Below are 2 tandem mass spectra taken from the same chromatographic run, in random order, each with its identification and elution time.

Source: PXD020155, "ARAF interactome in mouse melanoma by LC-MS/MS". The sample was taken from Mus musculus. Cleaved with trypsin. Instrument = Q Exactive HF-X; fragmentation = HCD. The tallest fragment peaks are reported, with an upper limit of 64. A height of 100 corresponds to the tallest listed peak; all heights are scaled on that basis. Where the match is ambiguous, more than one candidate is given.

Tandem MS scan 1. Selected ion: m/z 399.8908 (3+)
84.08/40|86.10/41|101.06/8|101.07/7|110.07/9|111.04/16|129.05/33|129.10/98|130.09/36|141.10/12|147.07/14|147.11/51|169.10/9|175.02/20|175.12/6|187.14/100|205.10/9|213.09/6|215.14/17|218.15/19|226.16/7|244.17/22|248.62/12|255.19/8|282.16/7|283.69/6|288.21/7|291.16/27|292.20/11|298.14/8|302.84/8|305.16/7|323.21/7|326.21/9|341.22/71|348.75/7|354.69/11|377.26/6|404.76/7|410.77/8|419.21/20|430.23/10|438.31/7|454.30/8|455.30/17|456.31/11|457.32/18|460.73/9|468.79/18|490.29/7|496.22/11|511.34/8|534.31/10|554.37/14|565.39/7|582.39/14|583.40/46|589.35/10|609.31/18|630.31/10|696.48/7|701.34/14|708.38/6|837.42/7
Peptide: HRDSIVETLK
P(correct): 99%
Not ruled out: n/a
Peak labels: 147.11 y1; 490.29 y4; 589.35 y5; 205.10 b3++; 496.22 b4; 248.62 b4++; 609.31 b5; 305.16 b5++; 708.38 b6; 354.69 b6++; 837.42 b7; 419.21 b7++; 129.10 y1-H2O; 130.09 y1-NH3; 460.73 b8-H2O++; 84.08 K-NH3 immonium; 86.10 L/I immonium; 110.07 H immonium
Likely interfering peptide: TLKLPPK/2 at m/z 398.77, with 215.14 b2; 244.17 y2; 341.22 y3; 454.30 y4; 456.31 b4; 582.39 y5
Recorded at 26.5 min

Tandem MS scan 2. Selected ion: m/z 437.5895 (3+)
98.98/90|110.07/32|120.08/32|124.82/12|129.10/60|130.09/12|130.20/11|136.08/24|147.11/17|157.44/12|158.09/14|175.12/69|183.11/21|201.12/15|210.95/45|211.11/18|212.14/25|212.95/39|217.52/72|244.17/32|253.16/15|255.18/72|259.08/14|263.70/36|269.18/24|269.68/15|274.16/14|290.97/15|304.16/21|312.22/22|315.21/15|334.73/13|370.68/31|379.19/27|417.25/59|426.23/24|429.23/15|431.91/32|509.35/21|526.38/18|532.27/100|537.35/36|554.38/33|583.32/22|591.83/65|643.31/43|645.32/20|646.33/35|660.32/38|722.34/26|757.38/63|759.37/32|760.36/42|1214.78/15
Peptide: KGRVLPQDLER
P(correct): 99%
Not ruled out: n/a
Peak labels: 175.12 y1; 304.16 y2; 417.25 y3; 532.27 y4; 660.32 y5; 757.38 y6; 379.19 y6++; 591.83 y10++; 554.38 b5; 158.09 y1-NH3; 643.31 y5-NH3; 370.68 y6-NH3++; 583.32 y10-NH3++; 212.14 b4-H2O++; 537.35 b5-NH3; 269.18 b5-NH3++; 526.38 a5; 431.91 precursor-NH3+++
Recorded at 26.3 min